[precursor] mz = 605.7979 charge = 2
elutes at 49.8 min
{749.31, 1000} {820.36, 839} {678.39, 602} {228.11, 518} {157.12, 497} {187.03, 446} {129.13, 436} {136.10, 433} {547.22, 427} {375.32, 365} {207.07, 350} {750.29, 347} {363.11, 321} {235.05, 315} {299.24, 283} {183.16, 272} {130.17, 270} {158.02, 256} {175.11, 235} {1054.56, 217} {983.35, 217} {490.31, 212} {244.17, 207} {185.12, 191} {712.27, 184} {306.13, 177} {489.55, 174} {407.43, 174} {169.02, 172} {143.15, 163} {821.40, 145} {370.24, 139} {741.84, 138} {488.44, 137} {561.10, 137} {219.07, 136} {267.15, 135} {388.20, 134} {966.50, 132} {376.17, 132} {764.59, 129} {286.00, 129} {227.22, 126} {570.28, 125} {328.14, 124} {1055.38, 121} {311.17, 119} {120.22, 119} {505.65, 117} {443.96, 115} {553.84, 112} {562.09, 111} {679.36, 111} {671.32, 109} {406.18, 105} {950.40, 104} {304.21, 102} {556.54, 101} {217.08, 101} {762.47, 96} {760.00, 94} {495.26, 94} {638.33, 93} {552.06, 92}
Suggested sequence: GVAYAAMGDLSR [99%]
Molecular formula: C51H83N15O17S
Mass error: +0.0 ppm
Cleavages seen: 9 of 11
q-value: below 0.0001
Observed mass: 1209.581 Da
Marked peaks:
{749.31, 1000} [y7] {820.36, 839} [y8] {678.39, 602} [y6] {228.11, 518} [b3] {157.12, 497} [b2] {187.03, 446} [n/a] {129.13, 436} [a2] {136.10, 433} [immonium Y] {547.22, 427} [y5] {375.32, 365} [y3] {207.07, 350} [n/a] {750.29, 347} [y7 iso1] {363.11, 321} [a4] {235.05, 315} [n/a] {299.24, 283} [n/a] {183.16, 272} [n/a] {130.17, 270} [n/a] {158.02, 256} [n/a] {175.11, 235} [y1] {1054.56, 217} [y10] {983.35, 217} [y9] {490.31, 212} [y4] {244.17, 207} [y2-H2O] {185.12, 191} [n/a] {712.27, 184} [n/a] {306.13, 177} [n/a] {489.55, 174} [n/a] {407.43, 174} [n/a] {169.02, 172} [n/a] {143.15, 163} [n/a] {821.40, 145} [y8 iso1] {370.24, 139} [n/a] {741.84, 138} [n/a] {488.44, 137} [n/a] {561.10, 137} [n/a] {219.07, 136} [n/a] {267.15, 135} [n/a] {388.20, 134} [n/a] {966.50, 132} [n/a] {376.17, 132} [y3 iso1] {764.59, 129} [n/a] {286.00, 129} [n/a] {227.22, 126} [n/a] {570.28, 125} [n/a] {328.14, 124} [n/a] {1055.38, 121} [y10 iso1] {311.17, 119} [n/a] {120.22, 119} [n/a] {505.65, 117} [n/a] {443.96, 115} [n/a] {553.84, 112} [n/a] {562.09, 111} [n/a] {679.36, 111} [y6 iso1] {671.32, 109} [n/a] {406.18, 105} [n/a] {950.40, 104} [n/a] {304.21, 102} [n/a] {556.54, 101} [n/a] {217.08, 101} [n/a] {762.47, 96} [n/a] {760.00, 94} [n/a] {495.26, 94} [n/a] {638.33, 93} [n/a] {552.06, 92} [n/a]

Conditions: Sample source (organism): Mycolicibacterium smegmatis. Sample details: material: whole cells; medium: Middlebrook 7H9; time: mid-exponential phase (OD600 0.8); genotype: nagA deletion mutant. Peptides were produced with trypsin as the protease. These spectra were measured on Orbitrap Fusion. Fragments were measured at unit resolution, so match them within 0.5 m/z.